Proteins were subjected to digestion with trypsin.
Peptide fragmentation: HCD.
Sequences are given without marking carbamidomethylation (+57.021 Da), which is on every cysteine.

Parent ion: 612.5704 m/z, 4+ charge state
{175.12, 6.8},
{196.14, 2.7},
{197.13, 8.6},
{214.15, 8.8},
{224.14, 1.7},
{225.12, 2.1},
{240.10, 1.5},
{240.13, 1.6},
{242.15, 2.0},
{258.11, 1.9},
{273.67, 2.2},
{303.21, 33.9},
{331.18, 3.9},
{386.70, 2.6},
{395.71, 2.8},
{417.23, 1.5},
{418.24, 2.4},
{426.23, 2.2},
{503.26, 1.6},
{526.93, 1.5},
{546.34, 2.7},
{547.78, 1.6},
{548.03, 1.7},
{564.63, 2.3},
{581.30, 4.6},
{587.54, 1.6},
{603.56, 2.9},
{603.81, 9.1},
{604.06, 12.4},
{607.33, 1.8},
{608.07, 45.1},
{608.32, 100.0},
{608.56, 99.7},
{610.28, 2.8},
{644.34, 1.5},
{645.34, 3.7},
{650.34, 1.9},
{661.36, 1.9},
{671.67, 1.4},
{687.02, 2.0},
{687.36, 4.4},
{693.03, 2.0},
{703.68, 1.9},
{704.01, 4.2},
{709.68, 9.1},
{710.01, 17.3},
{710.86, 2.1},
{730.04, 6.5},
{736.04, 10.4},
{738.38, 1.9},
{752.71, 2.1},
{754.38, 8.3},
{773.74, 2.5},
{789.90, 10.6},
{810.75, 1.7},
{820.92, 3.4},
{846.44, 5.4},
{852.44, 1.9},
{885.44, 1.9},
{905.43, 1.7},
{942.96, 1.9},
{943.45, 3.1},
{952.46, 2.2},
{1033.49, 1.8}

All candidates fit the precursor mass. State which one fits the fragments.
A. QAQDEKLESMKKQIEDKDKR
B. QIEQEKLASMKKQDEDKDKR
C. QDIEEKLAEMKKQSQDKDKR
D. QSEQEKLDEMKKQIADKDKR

B - QIEQEKLASMKKQDEDKDKR. How many b and y ions does each candidate match? 9 for A, 25 for B, 8 for C and 8 for D.

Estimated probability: 99%
Fragment ions: 175.12 [y1]; 303.21 [y2]; 418.24 [y3]; 546.34 [y4]; 273.67 [y4 2+]; 661.36 [y5]; 331.18 [y5 2+]; 395.71 [y6 2+]; 905.43 [y7]; 1033.49 [y8]; 581.30 [y9 2+]; 645.34 [y10 2+]; 710.86 [y11 2+]; 754.38 [y12 2+]; 503.26 [y12 3+]; 789.90 [y13 2+]; 526.93 [y13 3+]; 846.44 [y14 2+]; 564.63 [y14 3+]; 607.33 [y15 3+]; 650.34 [y16 3+]; 693.03 [y17 3+]; 736.04 [y18 3+]; 773.74 [y19 3+]; 242.15 [b2]; 644.34 [y5-NH3]; 386.70 [y6-H2O 2+]; 224.14 [b2-H2O]; 225.12 [b2-NH3]; 610.28 [b5-H2O]; 738.38 [b6-H2O]; 852.44 [b7-NH3]; 426.23 [b7-H2O 2+]; 820.92 [b14-NH3 2+]; 885.44 [b15-NH3 2+]; 942.96 [b16-NH3 2+]; 214.15 [a2]; 608.07 [precursor-H2O 4+]; 608.32 [precursor-NH3 4+]; 240.10 [internal EQ-H2O]; 258.11 [internal EQ]; 608.56 [precursor-NH3 4+ M+1]; 943.45 [b16-NH3 2+ M+1]